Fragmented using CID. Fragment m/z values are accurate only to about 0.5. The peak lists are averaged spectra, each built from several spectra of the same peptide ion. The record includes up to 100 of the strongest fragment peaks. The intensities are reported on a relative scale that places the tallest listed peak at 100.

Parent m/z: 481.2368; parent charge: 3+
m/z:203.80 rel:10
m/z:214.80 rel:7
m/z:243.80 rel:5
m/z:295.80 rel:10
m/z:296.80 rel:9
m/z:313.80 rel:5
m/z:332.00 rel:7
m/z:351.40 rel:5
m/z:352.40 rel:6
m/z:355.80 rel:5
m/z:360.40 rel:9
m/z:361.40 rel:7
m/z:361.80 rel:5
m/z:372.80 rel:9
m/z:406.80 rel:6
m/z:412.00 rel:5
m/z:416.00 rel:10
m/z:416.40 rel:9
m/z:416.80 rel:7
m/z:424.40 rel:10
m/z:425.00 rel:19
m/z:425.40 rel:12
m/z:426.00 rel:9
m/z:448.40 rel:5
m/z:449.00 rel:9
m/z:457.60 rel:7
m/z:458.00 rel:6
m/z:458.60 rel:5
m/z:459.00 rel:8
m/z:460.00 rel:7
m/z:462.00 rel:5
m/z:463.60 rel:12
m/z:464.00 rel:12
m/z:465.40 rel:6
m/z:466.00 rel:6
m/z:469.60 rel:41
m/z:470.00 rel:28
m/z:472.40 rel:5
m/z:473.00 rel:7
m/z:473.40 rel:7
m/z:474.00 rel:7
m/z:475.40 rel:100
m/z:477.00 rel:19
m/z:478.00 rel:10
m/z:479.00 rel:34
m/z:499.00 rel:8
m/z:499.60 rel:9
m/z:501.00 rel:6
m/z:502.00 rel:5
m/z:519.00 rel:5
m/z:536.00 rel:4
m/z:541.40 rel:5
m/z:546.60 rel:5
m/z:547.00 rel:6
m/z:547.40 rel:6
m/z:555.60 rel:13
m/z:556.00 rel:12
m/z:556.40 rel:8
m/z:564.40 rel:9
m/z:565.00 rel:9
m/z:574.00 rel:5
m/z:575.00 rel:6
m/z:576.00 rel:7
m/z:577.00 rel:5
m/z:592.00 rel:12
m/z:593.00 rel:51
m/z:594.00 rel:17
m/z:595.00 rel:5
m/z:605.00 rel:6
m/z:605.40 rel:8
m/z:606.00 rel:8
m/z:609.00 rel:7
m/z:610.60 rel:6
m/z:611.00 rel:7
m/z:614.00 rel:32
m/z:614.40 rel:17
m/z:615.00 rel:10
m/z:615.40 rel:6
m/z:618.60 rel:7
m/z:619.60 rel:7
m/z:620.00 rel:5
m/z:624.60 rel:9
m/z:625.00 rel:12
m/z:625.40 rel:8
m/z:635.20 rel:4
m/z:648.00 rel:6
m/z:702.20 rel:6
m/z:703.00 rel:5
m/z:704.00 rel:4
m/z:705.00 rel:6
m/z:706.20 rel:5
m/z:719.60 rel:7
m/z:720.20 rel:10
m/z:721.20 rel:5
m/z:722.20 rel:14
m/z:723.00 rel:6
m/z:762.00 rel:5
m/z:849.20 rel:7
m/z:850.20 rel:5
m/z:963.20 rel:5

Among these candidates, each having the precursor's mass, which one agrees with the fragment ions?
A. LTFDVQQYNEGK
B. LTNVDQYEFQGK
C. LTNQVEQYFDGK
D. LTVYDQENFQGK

LTVYDQENFQGK (D). Matched fragment ions of the b and y series: 8 for A, 6 for B, 6 for C and 17 for D.

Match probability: 99%
Fragment matches:
y2: 203.80
y3: 332.00
b6++: 360.40
b7-H2O++: 416.00
b7++: 425.00
a4: 449.00
b4-H2O: 459.00
parent-H2O+++: 475.40
b4: 477.00
y4: 479.00
b9++ or y9-H2O++: 555.60
y9++: 564.40
b5: 592.00
y5: 593.00
y5 M+1: 594.00
y10++: 614.00
b6: 720.20
b6 M+1: 721.20
y6: 722.20
b7: 849.20
b8: 963.20